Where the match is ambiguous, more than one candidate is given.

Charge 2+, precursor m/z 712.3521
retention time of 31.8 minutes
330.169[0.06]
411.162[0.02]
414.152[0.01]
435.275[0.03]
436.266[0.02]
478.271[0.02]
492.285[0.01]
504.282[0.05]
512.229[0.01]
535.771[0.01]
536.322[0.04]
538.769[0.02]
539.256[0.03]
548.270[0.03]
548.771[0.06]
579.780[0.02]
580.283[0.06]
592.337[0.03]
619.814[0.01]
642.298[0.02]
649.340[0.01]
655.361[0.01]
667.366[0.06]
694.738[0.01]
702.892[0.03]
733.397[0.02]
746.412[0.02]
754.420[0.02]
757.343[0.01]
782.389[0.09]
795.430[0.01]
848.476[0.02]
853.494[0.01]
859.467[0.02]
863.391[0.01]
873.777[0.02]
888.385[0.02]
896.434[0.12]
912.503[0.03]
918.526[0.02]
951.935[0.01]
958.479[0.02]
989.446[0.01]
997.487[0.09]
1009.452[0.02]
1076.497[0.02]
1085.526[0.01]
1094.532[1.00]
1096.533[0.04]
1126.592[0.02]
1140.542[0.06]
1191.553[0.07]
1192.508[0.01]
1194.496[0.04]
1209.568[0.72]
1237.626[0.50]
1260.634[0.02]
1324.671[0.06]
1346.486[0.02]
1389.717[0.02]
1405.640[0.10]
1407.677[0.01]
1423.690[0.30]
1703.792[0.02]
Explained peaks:
y3 +FLR 435.275
y4 +T 536.322
y5 +M 667.366
y6 +D 782.389
y7 +N 896.434
y8 +T 997.487
y9 +P 1094.532
y10 +D 1209.568
b3 +TLD 330.169
b7 757.343
b8 +M 888.385
y9-H2O++ 538.769
y9-NH3++ 539.256
y10-H2O 1191.553
Peptide call: TLDPTNDMTFLR [99%]
Modifications: none | Chemical formula: C61H98N16O21S | Calculated monoisotopic mass: 1422.6813 Da | Error: +5.8 ppm | Explained intensity: 55% | Order taken from the database: T1-L2, F10-R12

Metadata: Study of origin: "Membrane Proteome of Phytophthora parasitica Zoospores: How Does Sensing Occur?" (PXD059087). Sampled organism(s): Phytophthora nicotianae. Experimental condition: material: zoospore flagella membrane fraction; time: zoospore stage; medium: V8 liquid medium, then 2% water agar for 7 days, zoospores released in water; extract: membrane-enriched (Mem-PER), SDS-PAGE gel band in-gel tryptic digest. Proteolysis: trypsin. Spectra from timsTOF Pro.